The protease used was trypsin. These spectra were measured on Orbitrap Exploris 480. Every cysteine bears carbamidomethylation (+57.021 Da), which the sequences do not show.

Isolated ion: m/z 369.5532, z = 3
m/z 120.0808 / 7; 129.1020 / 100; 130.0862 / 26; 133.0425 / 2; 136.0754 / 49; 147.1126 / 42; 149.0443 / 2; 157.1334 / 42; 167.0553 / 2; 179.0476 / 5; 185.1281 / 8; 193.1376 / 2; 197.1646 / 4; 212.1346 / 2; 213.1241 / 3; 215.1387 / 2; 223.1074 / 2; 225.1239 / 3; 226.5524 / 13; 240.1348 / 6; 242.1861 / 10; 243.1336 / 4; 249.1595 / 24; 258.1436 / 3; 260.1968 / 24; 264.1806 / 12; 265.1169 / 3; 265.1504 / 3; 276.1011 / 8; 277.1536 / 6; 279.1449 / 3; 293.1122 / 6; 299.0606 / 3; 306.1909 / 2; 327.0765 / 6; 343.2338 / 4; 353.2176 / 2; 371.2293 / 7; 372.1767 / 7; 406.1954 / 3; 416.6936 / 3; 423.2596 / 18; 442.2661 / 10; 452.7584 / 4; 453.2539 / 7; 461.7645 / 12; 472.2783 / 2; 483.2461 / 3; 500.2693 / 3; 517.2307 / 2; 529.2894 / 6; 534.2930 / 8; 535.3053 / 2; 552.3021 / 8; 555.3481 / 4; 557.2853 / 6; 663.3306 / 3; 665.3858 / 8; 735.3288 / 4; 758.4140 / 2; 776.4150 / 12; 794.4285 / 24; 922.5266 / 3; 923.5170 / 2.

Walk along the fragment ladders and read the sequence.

Charge 3+ and m/z 369.5532 put the neutral mass of the precursor at 1105.638 Da.

y ladder (C-terminus first), start = water + proton (19.018):
y1 147.1126: +128.0948 = K
y2 260.1968: +113.0842 = L/I
y3 423.2596: +163.0628 = Y
y4 552.3021: +129.0425 = E
y5 665.3858: +113.0837 = L/I
y6 794.4285: +129.0427 = E
y7 922.5266: +128.0981 = K
Gap from the last y ion to MH+: 184.12 = a gap that fits A + L/I (order open)

The b ladder begins at 1.007 (a proton) and is read from the N-terminus:
b2 185.1281: +184.1208 = a gap that fits A + L/I (order open)
b4 442.2661: +257.1380 = a gap that fits E + K, or R + T (order open)
b5 555.3481: +113.0820 = L/I

These singly charged ions give only part of the sequence: [184.1208 Da]KELEYLK. L is written for L/I.

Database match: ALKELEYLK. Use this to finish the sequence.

AL accounts for the 184.1208 gap (calc. 184.121).
Whole peptide: calculated 1105.638 Da, measured 1105.638.

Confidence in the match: 99%
Peak annotations: 147.1126 is y1 | 260.1968 is y2 | 423.2596 is y3 | 212.1346 is y3(2+) | 552.3021 is y4 | 665.3858 is y5 | 794.4285 is y6 | 922.5266 is y7 | 461.7645 is y7(2+) | 185.1281 is b2 | 442.2661 is b4 | 555.3481 is b5 | 129.1020 is y1-H2O | 130.0862 is y1-NH3 | 242.1861 is y2-H2O | 534.2930 is y4-H2O | 776.4150 is y6-H2O | 452.7584 is y7-H2O(2+) | 453.2539 is y7-NH3(2+) | 213.1241 is b4-NH3(2+) | 157.1334 is a2 | 215.1387 is internal EL-CO | 225.1239 is internal EL-H2O | 240.1348 is internal KE-H2O | 243.1336 is internal EL | 249.1595 is internal YL-CO | 258.1436 is internal KE | 265.1169 is internal EY-CO | 277.1536 is internal YL | 293.1122 is internal EY | 353.2176 is internal LKE-H2O | 371.2293 is internal LKE | 372.1767 is internal ELE | 406.1954 is internal LEY | 500.2693 is internal KELE | 136.0754 is imm. Y